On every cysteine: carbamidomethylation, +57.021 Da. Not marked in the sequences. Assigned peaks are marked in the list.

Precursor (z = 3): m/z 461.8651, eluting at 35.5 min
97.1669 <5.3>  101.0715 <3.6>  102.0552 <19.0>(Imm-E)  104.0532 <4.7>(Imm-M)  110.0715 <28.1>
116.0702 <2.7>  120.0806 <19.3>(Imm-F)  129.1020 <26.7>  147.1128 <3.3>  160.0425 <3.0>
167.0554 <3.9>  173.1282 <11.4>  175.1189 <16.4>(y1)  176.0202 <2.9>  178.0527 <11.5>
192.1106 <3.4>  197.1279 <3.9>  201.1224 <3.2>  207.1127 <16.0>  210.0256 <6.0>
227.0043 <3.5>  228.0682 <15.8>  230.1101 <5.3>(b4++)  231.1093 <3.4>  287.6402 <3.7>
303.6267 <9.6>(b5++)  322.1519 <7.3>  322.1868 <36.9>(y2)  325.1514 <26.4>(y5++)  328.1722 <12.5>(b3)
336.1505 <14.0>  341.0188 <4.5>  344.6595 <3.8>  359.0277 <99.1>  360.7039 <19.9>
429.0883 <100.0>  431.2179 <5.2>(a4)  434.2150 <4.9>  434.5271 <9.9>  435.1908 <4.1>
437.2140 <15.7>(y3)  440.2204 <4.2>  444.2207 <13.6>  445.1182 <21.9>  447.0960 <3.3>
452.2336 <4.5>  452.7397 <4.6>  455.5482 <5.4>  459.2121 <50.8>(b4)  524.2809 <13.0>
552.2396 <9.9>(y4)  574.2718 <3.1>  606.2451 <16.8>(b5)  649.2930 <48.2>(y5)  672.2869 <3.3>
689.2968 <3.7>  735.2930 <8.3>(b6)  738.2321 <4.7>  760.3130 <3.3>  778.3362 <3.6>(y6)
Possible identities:
#1 RNGMM(+15.99)EPDDFR (confidence 98%)
PTMs: oxidation on M5; Chemical formula: C55H86N18O20S2; Precursor mass error: +2.0 ppm; Share of listed intensity explained: 37%; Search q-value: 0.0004; Observed mass: 1382.573 Da

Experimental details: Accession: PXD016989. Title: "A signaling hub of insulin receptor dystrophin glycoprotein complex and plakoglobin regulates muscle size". Taxonomy: Mus musculus. The sample: extract: anion exchange (Resource Q) protein complex fraction, SDS-PAGE lane in-gel digest. The protease used was trypsin. Instrument: Q Exactive, HCD.